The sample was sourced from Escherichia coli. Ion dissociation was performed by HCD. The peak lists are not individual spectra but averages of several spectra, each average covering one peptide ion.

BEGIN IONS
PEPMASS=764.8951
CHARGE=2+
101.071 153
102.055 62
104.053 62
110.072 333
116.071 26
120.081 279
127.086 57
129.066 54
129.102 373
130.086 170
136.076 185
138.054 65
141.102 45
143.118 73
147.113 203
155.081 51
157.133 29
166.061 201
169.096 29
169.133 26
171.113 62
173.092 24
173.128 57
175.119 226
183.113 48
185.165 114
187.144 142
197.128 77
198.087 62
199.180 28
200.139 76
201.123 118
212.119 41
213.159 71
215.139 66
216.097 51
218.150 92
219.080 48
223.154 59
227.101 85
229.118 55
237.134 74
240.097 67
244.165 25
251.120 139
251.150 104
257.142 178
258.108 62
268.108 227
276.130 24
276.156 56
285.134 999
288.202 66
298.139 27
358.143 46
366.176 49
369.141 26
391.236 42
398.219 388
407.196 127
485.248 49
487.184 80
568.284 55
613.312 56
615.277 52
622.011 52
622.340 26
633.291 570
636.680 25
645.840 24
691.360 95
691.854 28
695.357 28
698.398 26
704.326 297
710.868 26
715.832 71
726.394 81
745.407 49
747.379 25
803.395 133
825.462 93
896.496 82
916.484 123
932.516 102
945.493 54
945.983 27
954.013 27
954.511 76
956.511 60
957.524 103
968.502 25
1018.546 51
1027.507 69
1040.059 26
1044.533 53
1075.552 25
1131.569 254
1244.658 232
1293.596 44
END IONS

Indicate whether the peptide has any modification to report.
No, none.

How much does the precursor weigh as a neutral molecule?
1527.776 Da, where the mass equals 2 times (m/z − 1.00728).

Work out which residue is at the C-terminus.
Lysine, symbol K.

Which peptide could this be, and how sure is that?
FHLSQLVAPEMEK
How sure: 0.99

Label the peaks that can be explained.
b2 285.13, y5 633.29, b3 398.22, y1-H2O 129.10, imm. H 110.07, y6 704.33, imm. F 120.08, y10 1131.57, y11 1244.66, y1 147.11, a2 257.14, y1-NH3 130.09, imm. Q 101.07, y7 803.40, y3 407.20, y8 916.48, int(LS) 201.12, int(LV-CO) 185.17, int(HL) 251.15, y12 2+ 691.36, b7 825.46, int(PE) 227.10, b8 896.50, b6 726.39, int(PEME) 487.18, int(VA-CO) 143.12, int(LV) 213.16, y9-NH3 1027.51, imm. E 102.06, int(VA) 171.11, imm. M 104.05, int(SQ-H2O) 198.09, int(HL-CO) 223.15, int(LS-CO) 173.13, b5 613.31, y2 276.16, y9 1044.53, y5-H2O 615.28, int(SQ) 216.10, b4 485.25, int(LS-H2O) 183.11, int(PEM) 358.14, int(AP-CO) 141.10, int(AP) 169.10, y12 2+ isotope 691.85, int(APE) 298.14, a6 698.40

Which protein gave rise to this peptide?
7alpha-hydroxysteroid dehydrogenase (hdhA, P0AET8), residues 123 to 135.